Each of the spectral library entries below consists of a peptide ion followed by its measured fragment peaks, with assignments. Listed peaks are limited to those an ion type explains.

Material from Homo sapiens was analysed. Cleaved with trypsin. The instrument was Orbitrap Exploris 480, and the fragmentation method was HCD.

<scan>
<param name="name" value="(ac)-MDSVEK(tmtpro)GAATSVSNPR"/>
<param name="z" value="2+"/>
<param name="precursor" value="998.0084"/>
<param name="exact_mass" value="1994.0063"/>
<mz>112.087 146.064 158.093 174.059 175.119 255.145 272.172 289.086 305.215 348.122 358.107 369.189 376.117 386.214 457.175 473.247 475.186 490.331 572.313 659.346 696.400 760.393 760.922 831.432 853.971 902.470 911.484 959.490 989.002 1036.533 1093.552 1164.589 1391.792 1520.835</mz>
<RelativeIntensity>0.12 0.12 0.09 0.30 0.37 0.83 0.77 0.36 0.36 0.15 0.48 0.32 0.31 0.16 0.29 0.29 0.13 0.10 0.14 0.27 0.28 0.24 0.17 0.30 0.35 0.19 0.14 1.00 0.11 0.25 0.23 0.15 0.23 0.20</RelativeIntensity>
<assignment>"imm(R-NH3)" "a(1)" "y(1)-NH3" "b(1)" "y(1)" "y(2)-NH3" "y(2)" "b(2)" "intact tag" "a(3)" "b(3)-H2O" "y(3)-NH3" "b(3)" "y(3)" "b(4)-H2O" "y(4)" "b(4)" "int(K(tmtpro)G)" "y(5)" "y(6)" "y(11)²⁺" "y(7)" "y(12)²⁺" "y(8)" "y(14)²⁺" "y(9)" "y(15)²⁺" "y(10)" "precursor-H2O²⁺" "b(6)" "b(7)" "b(8)" "y(11)" "y(12)"</assignment>
</scan>
Assignment confidence: almost certain